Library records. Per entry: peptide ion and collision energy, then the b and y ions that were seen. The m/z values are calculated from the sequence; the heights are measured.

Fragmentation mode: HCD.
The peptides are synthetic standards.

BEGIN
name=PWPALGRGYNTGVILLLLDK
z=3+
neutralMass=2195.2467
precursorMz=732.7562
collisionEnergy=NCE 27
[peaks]
pk 147.113 1 = y1
pk 262.140 1 = y2
pk 284.139 44 = b2
pk 375.224 1 = y3
pk 488.308 2 = y4
pk 685.354 1 = b13^2
pk 816.478 2 = y15^2
pk 827.560 1 = y7
pk 873.020 2 = y16^2
pk 908.538 3 = y17^2
pk 957.065 100 = y18^2
pk 1050.104 2 = y19^2
END

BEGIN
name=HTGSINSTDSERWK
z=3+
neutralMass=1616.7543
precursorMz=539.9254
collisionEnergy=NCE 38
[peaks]
pk 147.113 97 = y1
pk 239.114 57 = b2
pk 333.192 13 = y2
pk 353.188 33 = y5^2
pk 383.167 74 = b4
pk 410.701 9 = y6^2
pk 461.225 9 = y7^2
pk 489.293 23 = y3
pk 496.251 49 = b5
pk 610.294 58 = b6
pk 618.336 47 = y4
pk 705.368 86 = y5
pk 820.395 100 = y6
pk 921.442 45 = y7
pk 1008.474 35 = y8
pk 1122.517 23 = y9
END

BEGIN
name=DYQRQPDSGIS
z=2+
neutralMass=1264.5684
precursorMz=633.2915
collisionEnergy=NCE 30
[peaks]
pk 106.050 5 = y1
pk 219.134 7 = y2
pk 279.098 6 = b2
pk 524.228 19 = b9^2
pk 563.257 15 = b4
pk 575.267 15 = y6
pk 580.770 6 = b10^2
pk 691.316 25 = b5
pk 859.427 11 = y8
pk 903.396 16 = b7
pk 987.485 9 = y9
pk 990.428 15 = b8
pk 1047.449 100 = b9
pk 1160.533 6 = b10
END